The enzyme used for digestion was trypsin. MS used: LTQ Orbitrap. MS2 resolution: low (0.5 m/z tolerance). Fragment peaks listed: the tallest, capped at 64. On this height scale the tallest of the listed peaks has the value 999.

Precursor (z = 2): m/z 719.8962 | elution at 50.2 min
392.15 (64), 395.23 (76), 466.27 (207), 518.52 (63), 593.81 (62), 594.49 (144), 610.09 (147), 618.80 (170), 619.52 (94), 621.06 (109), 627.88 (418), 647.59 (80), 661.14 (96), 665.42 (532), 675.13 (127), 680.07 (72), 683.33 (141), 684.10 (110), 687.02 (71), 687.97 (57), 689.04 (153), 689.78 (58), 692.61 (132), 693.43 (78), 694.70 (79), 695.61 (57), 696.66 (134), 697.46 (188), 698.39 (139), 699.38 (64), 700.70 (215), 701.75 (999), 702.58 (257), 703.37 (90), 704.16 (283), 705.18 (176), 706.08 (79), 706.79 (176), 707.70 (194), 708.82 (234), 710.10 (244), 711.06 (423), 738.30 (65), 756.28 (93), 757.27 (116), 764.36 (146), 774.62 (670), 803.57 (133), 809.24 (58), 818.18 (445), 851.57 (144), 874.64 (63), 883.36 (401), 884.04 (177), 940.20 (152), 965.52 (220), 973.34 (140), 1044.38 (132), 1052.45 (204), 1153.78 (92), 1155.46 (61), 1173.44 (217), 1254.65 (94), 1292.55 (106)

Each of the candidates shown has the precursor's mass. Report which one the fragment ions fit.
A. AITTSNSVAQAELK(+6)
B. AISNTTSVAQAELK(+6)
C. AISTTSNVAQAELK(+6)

Option A.

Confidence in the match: 99%
What each peak is: 395.23 y3 | 466.27 y4 | 594.49 y5 | 627.88 y12++ | 665.42 y6 | 675.13 b7 | 711.06 p-H2O++ | 756.28 b8-H2O | 757.27 b8-NH3 | 764.36 y7 | 774.62 b8 | 851.57 y8 | 965.52 y9 | 973.34 b10 | 1044.38 b11 | 1052.45 y10 | 1153.78 y11 | 1155.46 b12-H2O | 1173.44 b12 | 1254.65 y12